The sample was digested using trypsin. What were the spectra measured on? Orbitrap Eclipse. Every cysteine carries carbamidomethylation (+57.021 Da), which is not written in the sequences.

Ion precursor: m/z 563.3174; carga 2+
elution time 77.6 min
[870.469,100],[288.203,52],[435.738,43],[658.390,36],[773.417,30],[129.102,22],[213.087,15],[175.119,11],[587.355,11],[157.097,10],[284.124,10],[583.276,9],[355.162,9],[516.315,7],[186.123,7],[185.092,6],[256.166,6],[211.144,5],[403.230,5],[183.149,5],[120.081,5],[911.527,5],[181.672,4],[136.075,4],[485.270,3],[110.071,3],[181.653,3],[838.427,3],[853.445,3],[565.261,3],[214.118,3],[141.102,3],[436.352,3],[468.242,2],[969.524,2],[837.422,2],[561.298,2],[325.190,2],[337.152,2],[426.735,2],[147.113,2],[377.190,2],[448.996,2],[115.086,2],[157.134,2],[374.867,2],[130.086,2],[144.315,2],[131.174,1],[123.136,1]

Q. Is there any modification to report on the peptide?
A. Nope.

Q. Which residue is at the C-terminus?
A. Arginine, symbol R.

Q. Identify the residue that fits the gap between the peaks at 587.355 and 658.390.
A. The gap equals 71.035 and corresponds to alanine (A), which has a residue mass of 71.037.

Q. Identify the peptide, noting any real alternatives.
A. GVVPDAAIDLR
Conf.: 99%

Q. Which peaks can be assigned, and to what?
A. 129.102: a2, 157.097: b2, 175.119: y1, 185.092: internal-PD-CO, 213.087: internal-PD, 256.166: b3, 284.124: internal-PDA, 288.203: y2, 355.162: internal-PDAA, 403.230: y3, 426.735: y8-H2O^2, 435.738: y8^2, 468.242: b5, 485.270: y9^2, 516.315: y4, 583.276: internal-PDAAID, 587.355: y5, 658.390: y6, 773.417: y7, 838.427: b9, 853.445: y8-NH3, 870.469: y8

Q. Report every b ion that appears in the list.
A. b2, b3, b5 and b9.

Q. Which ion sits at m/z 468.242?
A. It is b5 at m/z 468.242: the first 5 residues (GVVPD), charge 1+.

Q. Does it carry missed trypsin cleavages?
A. No missed sites.

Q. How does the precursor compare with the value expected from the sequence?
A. m/z calculated: 563.3168. Resulting error: +1.1 ppm.